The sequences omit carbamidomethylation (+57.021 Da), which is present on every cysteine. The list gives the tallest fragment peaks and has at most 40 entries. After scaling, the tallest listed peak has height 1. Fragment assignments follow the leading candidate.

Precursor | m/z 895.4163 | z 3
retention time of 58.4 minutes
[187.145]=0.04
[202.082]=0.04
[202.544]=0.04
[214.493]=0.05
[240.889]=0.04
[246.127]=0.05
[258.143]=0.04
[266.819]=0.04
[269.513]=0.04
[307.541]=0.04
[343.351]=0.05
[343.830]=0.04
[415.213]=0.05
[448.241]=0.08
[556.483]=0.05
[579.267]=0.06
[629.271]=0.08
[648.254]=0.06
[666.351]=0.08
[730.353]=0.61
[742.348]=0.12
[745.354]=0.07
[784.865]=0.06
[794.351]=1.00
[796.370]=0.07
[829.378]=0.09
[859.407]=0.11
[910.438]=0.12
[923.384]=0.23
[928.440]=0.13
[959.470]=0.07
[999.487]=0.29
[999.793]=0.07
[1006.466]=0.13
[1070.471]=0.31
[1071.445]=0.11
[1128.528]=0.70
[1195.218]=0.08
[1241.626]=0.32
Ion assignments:
  202.082 NS internal
  258.143 SVA internal
  629.271 b(5)
  730.353 y(7)-CH4SO
  742.348 b(6)
  794.351 y(7)
  829.378 b(7)
  910.438 b(8)-H2O
  923.384 y(8)
  928.440 b(8)
  999.487 b(9)
  1006.466 y(9)-CH4SO
  1070.471 y(9)
  1128.528 b(10)
  1241.626 b(11)
Rank 1: AYHEQLSVAEITNSAFEPANM(ox)M(ox)AK
Match confidence: good, 90%
PTMs: oxidation on M21 and oxidation on M22; Chemical formula: C115H178N30O40S2; Calculated mass: 2683.2258 Da; Error: +0.5 ppm; Bonds covered: 10 of 23; Order not shown by the fragments: A1-Q5, T12-A15, P18-K24

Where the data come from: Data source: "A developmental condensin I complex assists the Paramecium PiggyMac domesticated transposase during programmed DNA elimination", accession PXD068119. The sample derives from Paramecium tetraurelia. The protein sample was treated with trypsin for digestion. The peptides were measured on timsTOF Pro 2.